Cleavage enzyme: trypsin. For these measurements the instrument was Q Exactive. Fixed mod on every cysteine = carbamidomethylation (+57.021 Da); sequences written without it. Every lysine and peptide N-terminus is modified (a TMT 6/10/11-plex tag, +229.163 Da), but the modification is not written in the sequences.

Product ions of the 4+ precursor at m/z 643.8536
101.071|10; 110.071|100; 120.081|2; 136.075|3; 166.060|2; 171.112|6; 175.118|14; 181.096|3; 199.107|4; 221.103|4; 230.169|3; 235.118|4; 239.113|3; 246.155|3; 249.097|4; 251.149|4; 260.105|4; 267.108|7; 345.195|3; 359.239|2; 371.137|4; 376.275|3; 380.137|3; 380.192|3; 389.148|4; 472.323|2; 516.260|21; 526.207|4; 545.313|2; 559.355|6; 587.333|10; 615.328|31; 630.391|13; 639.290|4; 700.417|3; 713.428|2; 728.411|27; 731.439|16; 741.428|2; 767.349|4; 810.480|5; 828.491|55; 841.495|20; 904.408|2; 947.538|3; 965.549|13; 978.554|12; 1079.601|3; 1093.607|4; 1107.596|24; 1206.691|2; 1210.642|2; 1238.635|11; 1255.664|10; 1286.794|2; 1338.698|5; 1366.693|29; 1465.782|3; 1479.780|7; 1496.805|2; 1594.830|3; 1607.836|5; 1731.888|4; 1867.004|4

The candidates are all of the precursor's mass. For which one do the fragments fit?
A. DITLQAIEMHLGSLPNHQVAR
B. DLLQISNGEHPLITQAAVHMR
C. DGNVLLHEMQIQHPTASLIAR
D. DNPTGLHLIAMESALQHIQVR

(C)
b and y ion matches: 3 for A, 2 for B, 25 for C and 2 for D.

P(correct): 99%
Fragment matches:
* 175.118 = y1
* 246.155 = y2
* 359.239 = y3
* 472.323 = y4
* 559.355 = y5
* 630.391 = y6
* 731.439 = y7
* 828.491 = y8
* 965.549 = y9
* 1093.607 = y10
* 1206.691 = y11
* 1465.782 = y13
* 1594.830 = y14
* 1731.888 = y15
* 345.195 = b1
* 516.260 = b3
* 615.328 = b4
* 728.411 = b5
* 841.495 = b6
* 978.554 = b7
* 1107.596 = b8
* 1238.635 = b9
* 1366.693 = b10
* 1479.780 = b11
* 1607.836 = b12
* 713.428 = y7-H2O
* 810.480 = y8-H2O
* 947.538 = y9-H2O
* 587.333 = a4
* 700.417 = a5
* 1079.601 = a8
* 1210.642 = a9
* 1338.698 = a10
* 171.112 = internal-PT-CO
* 181.096 = internal-PT-H2O
* 199.107 = internal-PT
* 235.118 = internal-HP
* 239.113 = internal-HE-CO
* 249.097 = internal-HE-H2O
* 251.149 = internal-LH
* 260.105 = internal-MQ
* 267.108 = internal-HE
* 371.137 = internal-EMQ-H2O
* 380.192 = internal-LHE
* 389.148 = internal-EMQ
* 526.207 = internal-HEMQ
* 101.071 = imm Q
* 110.071 = imm H
* 230.169 = cleaved tag